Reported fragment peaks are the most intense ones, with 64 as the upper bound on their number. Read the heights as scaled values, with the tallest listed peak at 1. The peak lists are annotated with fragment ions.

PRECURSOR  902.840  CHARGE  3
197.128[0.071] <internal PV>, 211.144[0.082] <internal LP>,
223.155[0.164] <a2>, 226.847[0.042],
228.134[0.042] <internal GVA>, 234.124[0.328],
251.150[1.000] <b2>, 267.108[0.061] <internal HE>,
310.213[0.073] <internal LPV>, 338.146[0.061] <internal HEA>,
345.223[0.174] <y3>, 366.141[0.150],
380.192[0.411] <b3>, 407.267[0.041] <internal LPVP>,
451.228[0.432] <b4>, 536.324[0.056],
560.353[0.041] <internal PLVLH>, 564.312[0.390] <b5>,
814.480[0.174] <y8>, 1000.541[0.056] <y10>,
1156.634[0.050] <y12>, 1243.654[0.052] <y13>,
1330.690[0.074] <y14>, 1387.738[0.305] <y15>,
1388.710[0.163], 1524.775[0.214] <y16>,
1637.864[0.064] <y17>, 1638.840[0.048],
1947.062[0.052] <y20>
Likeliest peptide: LHEALPVPLVLHGSSGVADAVIADAVR 99%
PTMs: none; Formula: C121H200N34O36; Bond coverage: 14 of 26; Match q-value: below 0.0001; Residues whose order the peaks leave open: L1-H2, P6-V7, P8-V10, G16-V17, A18-D19, A20-D24, A25-R27

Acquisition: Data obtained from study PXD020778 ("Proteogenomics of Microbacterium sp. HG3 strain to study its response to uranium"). Material from Microbacterium sp. was analysed. The peptides come from proteins digested with trypsin. The peptides were measured on Q Exactive HF.